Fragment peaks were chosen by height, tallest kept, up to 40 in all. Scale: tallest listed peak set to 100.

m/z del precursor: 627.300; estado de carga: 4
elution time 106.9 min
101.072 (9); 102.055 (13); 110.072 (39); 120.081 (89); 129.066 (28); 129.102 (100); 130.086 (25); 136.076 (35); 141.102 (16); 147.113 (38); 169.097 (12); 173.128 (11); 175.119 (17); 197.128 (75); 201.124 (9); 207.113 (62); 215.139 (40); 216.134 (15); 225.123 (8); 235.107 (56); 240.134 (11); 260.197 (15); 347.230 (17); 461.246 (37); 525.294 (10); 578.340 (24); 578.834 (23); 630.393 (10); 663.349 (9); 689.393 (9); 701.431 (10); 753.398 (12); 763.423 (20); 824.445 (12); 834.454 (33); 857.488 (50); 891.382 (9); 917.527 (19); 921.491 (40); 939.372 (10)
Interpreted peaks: a1 at 102.055 | H immonium at 110.072 | F immonium at 120.081 | y1-18 at 129.102 | y1-17 at 130.086 | y1 at 147.113 | a2 at 215.139 | b2-18 at 225.123 | y2 at 260.197 | y3 at 347.230 | y10(2+) at 525.294 | y12(2+) at 663.349 | y7 at 763.423 | y8 at 834.454 | b8-18 at 891.382
Candidates, best first:
1) EIN(deam)GIHDESNAFESKASESISLK (prob. 0.80)
2) EINGIHDESN(deam)AFESKASESISLK (prob. 0.05)
Source protein: LIM domain only protein 7 (LMO7, Q8WWI1); Position in protein: 1169-1191; Taxon: Homo sapiens; Measured neutral mass: 2505.171 Da

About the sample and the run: The sample derives from Homo sapiens. Proteome profiling of primary human endothelial cells and fibroblasts activated with interleukin 1-beta, fractionated into secreted, cytoplasmic and nuclear proteins and quantified label-free. This dataset holds the nuclear protein fraction of untreated (control) normal human dermal fibroblasts. Recorded for this sample: material: primary fibroblasts; treatment: untreated control; extract: nuclear protein fraction; method: LC-MS/MS Q Exactive, data-dependent, label-free. Protein cleavage by trypsin. Acquired with HCD fragmentation.